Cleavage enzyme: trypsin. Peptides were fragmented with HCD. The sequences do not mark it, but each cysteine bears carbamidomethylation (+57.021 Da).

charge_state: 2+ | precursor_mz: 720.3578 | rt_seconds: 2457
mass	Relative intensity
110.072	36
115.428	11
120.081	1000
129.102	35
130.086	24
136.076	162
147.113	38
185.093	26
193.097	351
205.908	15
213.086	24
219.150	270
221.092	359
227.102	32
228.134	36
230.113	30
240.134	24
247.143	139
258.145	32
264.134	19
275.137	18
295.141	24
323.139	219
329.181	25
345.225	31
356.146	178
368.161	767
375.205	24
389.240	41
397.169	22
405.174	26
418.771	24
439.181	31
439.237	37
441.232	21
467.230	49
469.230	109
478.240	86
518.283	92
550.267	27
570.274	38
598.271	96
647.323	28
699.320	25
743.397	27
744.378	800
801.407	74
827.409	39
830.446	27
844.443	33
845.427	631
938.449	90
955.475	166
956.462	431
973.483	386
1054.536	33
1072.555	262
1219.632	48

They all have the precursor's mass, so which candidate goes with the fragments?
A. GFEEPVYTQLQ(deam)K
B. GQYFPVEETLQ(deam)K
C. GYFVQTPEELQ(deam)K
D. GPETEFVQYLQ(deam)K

(C)

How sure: 99%
Assigned peaks: 147.113 y1 +K | 389.240 y3 +LQ(deam) | 518.283 y4 +E | 647.323 y5 +E | 744.378 y6 +P | 845.427 y7 +T | 973.483 y8 +Q | 1072.555 y9 +V | 1219.632 y10 +F | 221.092 b2 +GY | 368.161 b3 +F | 467.230 b4 +V | 129.102 y1-H2O | 130.086 y1-NH3 | 258.145 y2-H2O | 827.409 y7-H2O | 955.475 y8-H2O | 956.462 y8-NH3 | 478.240 y8-H2O 2+ | 1054.536 y9-H2O | 193.097 a2 | 439.237 a4 | 219.150 internal FV-CO | 227.102 internal PE | 228.134 internal VQ | 230.113 internal QT | 247.143 internal FV | 329.181 internal VQT | 356.146 internal PEE | 375.205 internal FVQ | 469.230 internal PEEL | 598.271 internal PEELQ(deam) | 120.081 imm(F) | 136.076 imm(Y)